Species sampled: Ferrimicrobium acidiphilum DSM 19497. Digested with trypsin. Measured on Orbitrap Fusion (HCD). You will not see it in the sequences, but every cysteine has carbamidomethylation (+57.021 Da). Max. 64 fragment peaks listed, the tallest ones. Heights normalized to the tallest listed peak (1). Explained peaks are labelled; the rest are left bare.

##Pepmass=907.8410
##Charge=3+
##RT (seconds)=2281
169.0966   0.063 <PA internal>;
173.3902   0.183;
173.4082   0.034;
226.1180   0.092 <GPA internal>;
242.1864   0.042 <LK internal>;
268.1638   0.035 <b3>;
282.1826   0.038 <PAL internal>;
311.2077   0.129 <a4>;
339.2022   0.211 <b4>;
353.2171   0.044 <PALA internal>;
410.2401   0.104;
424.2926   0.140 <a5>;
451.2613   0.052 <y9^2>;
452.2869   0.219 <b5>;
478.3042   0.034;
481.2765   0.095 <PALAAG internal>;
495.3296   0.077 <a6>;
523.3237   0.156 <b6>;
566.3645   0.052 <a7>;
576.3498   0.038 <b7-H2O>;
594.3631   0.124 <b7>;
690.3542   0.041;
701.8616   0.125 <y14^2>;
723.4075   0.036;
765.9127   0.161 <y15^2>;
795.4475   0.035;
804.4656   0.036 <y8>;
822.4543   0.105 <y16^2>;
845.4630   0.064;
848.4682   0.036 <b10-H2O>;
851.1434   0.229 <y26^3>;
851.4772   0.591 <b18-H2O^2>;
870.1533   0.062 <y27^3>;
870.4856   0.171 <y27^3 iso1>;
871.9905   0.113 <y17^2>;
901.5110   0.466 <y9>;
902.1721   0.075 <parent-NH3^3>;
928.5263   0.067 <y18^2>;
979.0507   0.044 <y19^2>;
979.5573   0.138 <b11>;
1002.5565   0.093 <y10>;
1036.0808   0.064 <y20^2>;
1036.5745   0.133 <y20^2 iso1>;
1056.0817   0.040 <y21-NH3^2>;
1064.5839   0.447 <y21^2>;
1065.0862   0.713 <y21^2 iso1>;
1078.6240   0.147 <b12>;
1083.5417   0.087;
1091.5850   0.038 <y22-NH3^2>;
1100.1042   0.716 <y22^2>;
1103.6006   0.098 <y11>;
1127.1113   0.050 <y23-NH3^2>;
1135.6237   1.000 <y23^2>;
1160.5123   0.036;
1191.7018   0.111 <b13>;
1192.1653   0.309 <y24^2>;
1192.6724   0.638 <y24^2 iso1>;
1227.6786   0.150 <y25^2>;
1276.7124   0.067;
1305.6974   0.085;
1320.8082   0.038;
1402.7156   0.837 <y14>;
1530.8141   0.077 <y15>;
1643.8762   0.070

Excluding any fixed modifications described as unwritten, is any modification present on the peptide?
No modification to report.

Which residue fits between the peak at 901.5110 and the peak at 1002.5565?
The residue mass of threonine (T) is 101.0477, which matches the gap of 101.0455.

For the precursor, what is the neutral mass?
2720.501 Da, which is the difference m/z − 1.00728 multiplied by 3.

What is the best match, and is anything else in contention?
* IGPALAAGNTLVLKPSDTTPASSTVLAR	secure